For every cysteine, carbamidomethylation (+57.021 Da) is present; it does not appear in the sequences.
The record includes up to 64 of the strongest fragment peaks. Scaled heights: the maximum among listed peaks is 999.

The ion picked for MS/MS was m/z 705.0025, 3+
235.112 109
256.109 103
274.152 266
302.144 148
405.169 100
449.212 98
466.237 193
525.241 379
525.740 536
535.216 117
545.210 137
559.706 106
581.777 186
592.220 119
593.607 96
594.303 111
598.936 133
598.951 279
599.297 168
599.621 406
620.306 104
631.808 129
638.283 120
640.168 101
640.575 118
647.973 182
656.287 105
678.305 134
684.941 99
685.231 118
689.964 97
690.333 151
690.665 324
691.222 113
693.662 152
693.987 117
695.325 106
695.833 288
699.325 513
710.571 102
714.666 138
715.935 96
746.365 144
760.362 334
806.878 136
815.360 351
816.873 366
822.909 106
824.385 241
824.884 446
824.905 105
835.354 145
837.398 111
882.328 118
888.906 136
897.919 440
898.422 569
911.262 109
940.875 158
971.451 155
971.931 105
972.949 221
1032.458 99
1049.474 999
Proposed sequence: K(carb)FFQEEVIPHHSEWEK, probable, 90%
Molecular formula: C98H137N25O28
Precursor mass error: -9.8 ppm
Backbone bonds with an ion: 9 of 15
Neutral mass: 2111.986 Da
Residues whose order the peaks leave open: E6-V7, P9-H10, S12-K16
Ion assignments:
678.305,y5
815.360,y6 +H
1049.474,y8 +PH
525.241,y8^2+
581.777,y9^2+ +I
695.833,y11^2+ +EV
760.362,y12^2+ +E
824.385,y13^2+ +Q
897.919,y14^2+ +F
598.951,y14^3+
971.451,y15^2+ +F
647.973,y15^3+
466.237,b3 +K(carb)FF
594.303,b4 +Q
1032.458,y8-NH3
888.906,y14-H2O^2+
302.144,b2-NH3
449.212,b3-NH3
835.354,b6-NH3
699.325,prec-NH3^3+
824.884,y13^2+ 13C
898.422,y14^2+ 13C

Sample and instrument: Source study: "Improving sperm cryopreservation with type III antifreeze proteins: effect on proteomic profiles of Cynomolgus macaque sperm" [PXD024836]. Experimental condition: organism: Macaca fascicularis; material: sperm. Cleavage enzyme: trypsin. Spectrometer: timsTOF Pro.